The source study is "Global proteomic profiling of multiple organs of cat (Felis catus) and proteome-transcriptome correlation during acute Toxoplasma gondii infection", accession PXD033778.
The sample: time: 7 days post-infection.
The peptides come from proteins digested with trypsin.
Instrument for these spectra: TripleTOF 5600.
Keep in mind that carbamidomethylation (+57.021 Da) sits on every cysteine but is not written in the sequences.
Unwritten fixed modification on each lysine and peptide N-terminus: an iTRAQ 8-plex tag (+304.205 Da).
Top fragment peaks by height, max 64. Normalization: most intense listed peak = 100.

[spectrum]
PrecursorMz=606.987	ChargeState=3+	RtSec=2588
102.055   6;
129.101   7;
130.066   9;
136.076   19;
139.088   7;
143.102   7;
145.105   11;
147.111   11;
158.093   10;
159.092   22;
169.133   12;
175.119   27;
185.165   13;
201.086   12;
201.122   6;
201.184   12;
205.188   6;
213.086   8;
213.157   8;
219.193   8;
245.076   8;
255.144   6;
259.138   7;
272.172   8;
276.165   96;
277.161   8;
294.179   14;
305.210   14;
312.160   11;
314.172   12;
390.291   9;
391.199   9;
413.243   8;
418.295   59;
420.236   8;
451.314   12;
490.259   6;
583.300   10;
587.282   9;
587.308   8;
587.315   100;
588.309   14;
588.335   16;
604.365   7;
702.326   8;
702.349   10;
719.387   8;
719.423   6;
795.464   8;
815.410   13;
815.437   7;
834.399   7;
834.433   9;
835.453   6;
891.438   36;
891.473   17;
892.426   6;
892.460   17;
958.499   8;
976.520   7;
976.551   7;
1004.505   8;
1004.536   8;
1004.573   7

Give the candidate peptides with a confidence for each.
LWDDGIIDPVDTR [firm, 99%]

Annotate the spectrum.
587.315 y5 | 276.165 y2 | 418.295 b1 | 891.438 b5 | 175.119 y1 | 159.092 imm. W | 305.210 whole tag | 702.349 y6 | 158.093 y1-17 | 834.433 b4 | 391.199 y3 | 1004.536 b6 | 213.086 int(DP) | 259.138 y2-17 | 604.365 b2 | 815.437 y7 | 490.259 y4

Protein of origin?
methylcrotonoyl-CoA carboxylase (MCCC2, A0ABI8ABF5), residues 568 to 580.

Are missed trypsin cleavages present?
There are none.

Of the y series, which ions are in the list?
y1, y2, y3, y4, y5, y6 and y7.